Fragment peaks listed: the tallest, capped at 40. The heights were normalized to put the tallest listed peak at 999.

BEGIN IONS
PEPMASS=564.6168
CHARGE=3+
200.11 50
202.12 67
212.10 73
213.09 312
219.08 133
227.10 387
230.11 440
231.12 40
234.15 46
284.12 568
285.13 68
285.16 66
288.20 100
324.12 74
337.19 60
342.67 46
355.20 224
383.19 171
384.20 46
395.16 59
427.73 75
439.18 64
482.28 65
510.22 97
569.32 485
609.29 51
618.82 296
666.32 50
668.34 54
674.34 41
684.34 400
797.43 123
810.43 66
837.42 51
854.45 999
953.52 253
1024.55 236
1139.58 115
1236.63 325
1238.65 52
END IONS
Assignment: TQPEPDAVGLDSGHIR
Confidence in the match: 0.99
Formula: C71H114N22O26; Monoisotopic mass: 1690.8275 Da; Intensity explained: 78%; Bond coverage: 11 of 15; Protein's organism: Rattus norvegicus
Fragment annotation: 854.45 is y8, 569.32 is y5, 230.11 is b2, 684.34 is y6, 227.10 is int(PE), 1236.63 is y12, 213.09 is b2-NH3, 618.82 is y12 2+, 953.52 is y9, 1024.55 is y10, 383.19 is int(PDAV), 797.43 is y7, 1139.58 is y11, 288.20 is y2, 510.22 is int(PEPDA), 427.73 is y8 2+, 212.10 is b2-H2O, 202.12 is a2, 285.16 is y5 2+, 482.28 is y4, 439.18 is b4-NH3, 609.29 is int(PEPDAV), 837.42 is y8-NH3, 666.32 is y6-H2O, 342.67 is y6 2+, 674.34 is y13-H2O 2+

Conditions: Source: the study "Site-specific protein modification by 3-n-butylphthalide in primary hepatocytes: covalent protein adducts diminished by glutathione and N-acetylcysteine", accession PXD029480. organism=Rattus norvegicus. Protease for the digest: trypsin. The instrument in this experiment was Q Exactive HF-X.